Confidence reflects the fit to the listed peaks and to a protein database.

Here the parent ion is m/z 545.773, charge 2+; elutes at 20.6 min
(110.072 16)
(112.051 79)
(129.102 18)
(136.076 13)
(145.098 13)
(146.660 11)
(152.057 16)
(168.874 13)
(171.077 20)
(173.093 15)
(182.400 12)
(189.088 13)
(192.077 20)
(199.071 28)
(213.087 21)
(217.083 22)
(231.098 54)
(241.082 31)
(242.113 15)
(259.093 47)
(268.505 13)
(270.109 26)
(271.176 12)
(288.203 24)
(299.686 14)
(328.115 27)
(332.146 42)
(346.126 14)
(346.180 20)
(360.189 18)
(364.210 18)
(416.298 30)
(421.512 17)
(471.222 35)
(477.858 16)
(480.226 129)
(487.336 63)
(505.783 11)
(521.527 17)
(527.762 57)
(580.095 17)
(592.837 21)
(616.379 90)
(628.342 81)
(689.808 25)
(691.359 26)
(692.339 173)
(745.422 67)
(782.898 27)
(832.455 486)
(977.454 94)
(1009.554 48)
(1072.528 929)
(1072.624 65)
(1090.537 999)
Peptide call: EESEEAKRL (99%)
PTMs: none; Monoisotopic mass: 1089.5302 Da; Intensity explained: 51%; Bonds covered: 7 of 8; Protein match: Elongation factor 1-beta (EEF1B2, P24534); Taxon: Homo sapiens; Residues the ladder does not order: none
Assigned peaks: y2 at 288.20; y3 at 416.30; y4 at 487.34; y5 at 616.38; y6 at 745.42; y7 at 832.46; b2 at 259.09; b3 at 346.13; b8^2 at 480.23; y2-17 at 271.18; y5-18^2 at 299.69; y6-18^2 at 364.21; b2-18 at 241.08; b3-18 at 328.12; b8-18^2 at 471.22; a2 at 231.10; parent at 1090.54

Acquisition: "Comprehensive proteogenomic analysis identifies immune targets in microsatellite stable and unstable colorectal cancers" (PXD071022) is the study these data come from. The specimen is from Homo sapiens. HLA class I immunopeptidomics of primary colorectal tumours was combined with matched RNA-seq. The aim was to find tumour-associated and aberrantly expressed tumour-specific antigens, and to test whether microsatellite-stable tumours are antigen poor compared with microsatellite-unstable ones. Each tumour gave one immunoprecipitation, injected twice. Recorded for this sample: material: primary tumor tissue (sigmoid colon); clinical group: colon adenocarcinoma; extract: HLA class I peptides (W6/32 immunoprecipitation). No protease was used to prepare these peptides. Tandem mass spectra were obtained on Orbitrap Ascend.